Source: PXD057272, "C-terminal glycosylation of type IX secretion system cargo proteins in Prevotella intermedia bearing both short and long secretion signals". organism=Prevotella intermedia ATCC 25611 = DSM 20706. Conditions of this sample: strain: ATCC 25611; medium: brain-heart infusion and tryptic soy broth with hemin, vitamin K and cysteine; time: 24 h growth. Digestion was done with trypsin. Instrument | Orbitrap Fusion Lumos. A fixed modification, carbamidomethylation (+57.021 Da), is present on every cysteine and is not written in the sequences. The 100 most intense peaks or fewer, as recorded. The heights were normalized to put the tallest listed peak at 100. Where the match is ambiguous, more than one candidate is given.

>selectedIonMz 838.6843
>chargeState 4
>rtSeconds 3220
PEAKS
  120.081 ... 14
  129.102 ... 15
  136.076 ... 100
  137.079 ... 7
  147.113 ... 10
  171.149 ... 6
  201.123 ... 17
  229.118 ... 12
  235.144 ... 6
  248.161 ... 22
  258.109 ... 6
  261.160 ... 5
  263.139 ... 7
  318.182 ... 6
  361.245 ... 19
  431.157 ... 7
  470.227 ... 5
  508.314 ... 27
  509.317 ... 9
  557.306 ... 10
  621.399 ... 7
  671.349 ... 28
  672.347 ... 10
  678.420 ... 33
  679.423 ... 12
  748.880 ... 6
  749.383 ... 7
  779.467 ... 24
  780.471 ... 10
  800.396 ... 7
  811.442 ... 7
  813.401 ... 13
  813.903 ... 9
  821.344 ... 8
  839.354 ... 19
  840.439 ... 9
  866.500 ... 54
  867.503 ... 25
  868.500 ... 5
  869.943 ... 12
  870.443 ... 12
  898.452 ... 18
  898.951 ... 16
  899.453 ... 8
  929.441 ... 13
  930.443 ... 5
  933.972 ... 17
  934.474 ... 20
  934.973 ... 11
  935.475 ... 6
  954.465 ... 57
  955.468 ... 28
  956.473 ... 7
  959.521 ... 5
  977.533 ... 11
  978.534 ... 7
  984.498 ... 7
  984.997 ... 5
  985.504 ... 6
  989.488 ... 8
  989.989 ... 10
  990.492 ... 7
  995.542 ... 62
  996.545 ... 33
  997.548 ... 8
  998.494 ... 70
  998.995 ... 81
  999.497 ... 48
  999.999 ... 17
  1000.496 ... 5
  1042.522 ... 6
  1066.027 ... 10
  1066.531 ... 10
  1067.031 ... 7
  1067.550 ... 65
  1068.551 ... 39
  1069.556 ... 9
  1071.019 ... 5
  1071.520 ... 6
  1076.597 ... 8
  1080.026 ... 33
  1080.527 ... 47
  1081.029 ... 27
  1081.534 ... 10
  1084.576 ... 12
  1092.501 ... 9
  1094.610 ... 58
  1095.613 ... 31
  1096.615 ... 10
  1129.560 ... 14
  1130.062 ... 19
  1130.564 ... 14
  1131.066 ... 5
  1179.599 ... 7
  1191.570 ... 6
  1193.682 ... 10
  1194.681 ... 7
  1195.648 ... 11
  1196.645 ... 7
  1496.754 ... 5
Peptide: VTAERNPADLKWDEIGAEYVVESTGLFLTK (high)
Mods: none
Molecular formula: C151H235N37O49
Mass error: +1.4 ppm
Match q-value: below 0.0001
Precursor neutral mass: 3350.708 Da
Residues whose order the peaks leave open: V1-T2, A3-R5, P7-D9, W12-D13
Explained peaks: 147.11: y1 | 248.16: y2 | 361.25: y3 | 508.31: y4 | 621.40: y5 | 678.42: y6 | 779.47: y7 | 866.50: y8 | 995.54: y9 | 1094.61: y10 | 1193.68: y11 | 201.12: b2 | 557.31: b5 | 671.35: b6 | 954.47: b9 | 1067.55: b10 | 1195.65: b11 | 1496.75: b13 | 748.88: b13++ | 813.40: b14++ | 869.94: b15++ | 898.45: b16++ | 933.97: b17++ | 998.49: b18++ | 1080.03: b19++ | 1129.56: b20++ | 129.10: y1-H2O | 977.53: y9-H2O | 1076.60: y10-H2O | 989.49: b18-H2O++ | 1071.02: b19-H2O++ | 229.12: int DL | 235.14: int YV-CO | 258.11: int GAE | 261.16: int LF | 263.14: int YV | 318.18: int GLF | 431.16: int WDE | 120.08: immonium F | 136.08: immonium Y | 137.08: immonium Y M+1 | 509.32: y4 M+1 | 672.35: b6 M+1 | 679.42: y6 M+1 | 749.38: b13++ M+1 | 780.47: y7 M+1 | 813.90: b14++ M+1 | 867.50: y8 M+1 | 868.50: y8 M+2 | 870.44: b15++ M+1 | 898.95: b16++ M+1 | 899.45: b16++ M+2 | 934.47: b17++ M+1 | 934.97: b17++ M+2 | 935.48: b17++ M+3 | 955.47: b9 M+1 | 956.47: b9 M+2 | 978.53: y9-H2O M+1 | 989.99: b18-H2O++ M+1 | 990.49: b18-H2O++ M+2 | 996.55: y9 M+1 | 997.55: y9 M+2 | 999.00: b18++ M+1 | 999.50: b18++ M+2 | 1000.00: b18++ M+3 | 1068.55: b10 M+1 | 1069.56: b10 M+2 | 1071.52: b19-H2O++ M+1 | 1080.53: b19++ M+1 | 1081.03: b19++ M+2 | 1081.53: b19++ M+3 | 1095.61: y10 M+1 | 1096.62: y10 M+2 | 1130.06: b20++ M+1 | 1130.56: b20++ M+2 | 1131.07: b20++ M+3 | 1194.68: y11 M+1 | 1196.65: b11 M+1